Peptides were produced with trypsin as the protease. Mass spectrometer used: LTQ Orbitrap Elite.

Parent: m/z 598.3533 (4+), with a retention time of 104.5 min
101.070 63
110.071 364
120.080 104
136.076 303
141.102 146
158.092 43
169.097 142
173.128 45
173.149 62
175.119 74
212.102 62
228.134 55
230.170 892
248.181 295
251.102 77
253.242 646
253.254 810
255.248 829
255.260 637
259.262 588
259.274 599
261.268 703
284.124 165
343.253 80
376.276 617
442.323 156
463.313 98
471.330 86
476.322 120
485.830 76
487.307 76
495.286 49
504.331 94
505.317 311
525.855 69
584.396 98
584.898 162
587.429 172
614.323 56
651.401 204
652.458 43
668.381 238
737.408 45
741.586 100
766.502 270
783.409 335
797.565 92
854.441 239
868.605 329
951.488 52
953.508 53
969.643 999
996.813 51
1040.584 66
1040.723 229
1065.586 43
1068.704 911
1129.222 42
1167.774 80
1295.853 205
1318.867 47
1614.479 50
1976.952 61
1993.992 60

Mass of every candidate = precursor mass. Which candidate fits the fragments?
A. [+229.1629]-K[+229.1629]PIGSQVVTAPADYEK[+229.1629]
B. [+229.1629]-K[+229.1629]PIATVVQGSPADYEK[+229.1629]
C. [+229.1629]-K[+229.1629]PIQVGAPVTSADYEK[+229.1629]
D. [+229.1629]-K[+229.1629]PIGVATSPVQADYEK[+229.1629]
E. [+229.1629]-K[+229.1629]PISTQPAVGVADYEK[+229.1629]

(B)
Matched b and y ions stand at 8 for A, 14 for B, 8 for C, 7 for D and 8 for E.

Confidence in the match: near certain, 99%
Peak assignments:
b5	969.643
b6	1068.704
tag ion	230.170
y1	376.276
y4	783.409
b4	868.605
y2	505.317
imm. Y	136.076
y5	854.441
y3	668.381
a6	1040.723
b8	1295.853
b1	587.429
internal-PAD	284.124
b5-H2O²⁺	476.322
b7²⁺	584.396
b3	797.565
b7	1167.774
y2-H2O	487.307
b6-H2O²⁺	525.855
imm. Q	101.070
y6	951.488